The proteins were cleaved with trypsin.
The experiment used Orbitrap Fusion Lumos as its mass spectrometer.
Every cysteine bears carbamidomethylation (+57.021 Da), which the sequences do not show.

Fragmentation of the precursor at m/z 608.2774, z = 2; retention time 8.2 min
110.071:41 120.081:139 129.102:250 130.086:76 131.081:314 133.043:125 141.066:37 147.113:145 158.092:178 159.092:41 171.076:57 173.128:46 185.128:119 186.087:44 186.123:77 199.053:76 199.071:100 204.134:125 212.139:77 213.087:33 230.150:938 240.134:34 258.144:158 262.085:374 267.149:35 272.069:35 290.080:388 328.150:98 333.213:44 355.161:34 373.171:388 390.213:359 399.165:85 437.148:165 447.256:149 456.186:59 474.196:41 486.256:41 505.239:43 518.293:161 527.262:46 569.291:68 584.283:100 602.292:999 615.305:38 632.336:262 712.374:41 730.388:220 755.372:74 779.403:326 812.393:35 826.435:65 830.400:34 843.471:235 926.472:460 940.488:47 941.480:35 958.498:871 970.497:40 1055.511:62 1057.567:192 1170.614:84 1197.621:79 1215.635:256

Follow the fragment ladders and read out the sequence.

Precursor: m/z 608.2774; charge: 2+; neutral mass: 1214.540 Da.

y ladder (C-terminus first), start = water + proton (19.018):
y1 147.113: +128.095 = K
y3 333.213: +186.100 = a gap that fits S + V (order open)
y? 447.256: +114.043 = possibly N, or G + G
y? 518.293: +71.037 = A
y? 632.336: +114.043 = N
y? 779.403: +147.067 = F
y? 926.472: +147.069 = F
y? 1055.511: +129.039 = E
Remaining mass between the last y ion and MH+: 160.04 = C(+57.02)

Here is the b series, read from the N-terminus and starting from a proton (1.007):
b2 290.080: +289.073 = a gap that fits C(+57.02) + E (order open)
b3 437.148: +147.068 = F

So far the sequence reads CEFFNA{114.043}{186.100}K, with masses in place of the unread parts.

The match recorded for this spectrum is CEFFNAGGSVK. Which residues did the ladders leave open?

114.043 = GG (calculated 114.043)
186.100 = SV (calculated 186.100)
Peptide mass: 1214.539 Da (calculated).

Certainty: 99%
Ion assignments: {"120.081": "imm F", "129.102": "y1-H2O", "130.086": "y1-NH3", "133.043": "a1", "147.113": "y1", "186.087": "internal AGG", "262.085": "a2", "272.069": "b2-H2O", "290.080": "b2", "333.213": "y3", "437.148": "b3", "447.256": "y5", "518.293": "y6", "615.305": "y7-NH3", "632.336": "y7", "779.403": "y8", "926.472": "y9", "1055.511": "y10"}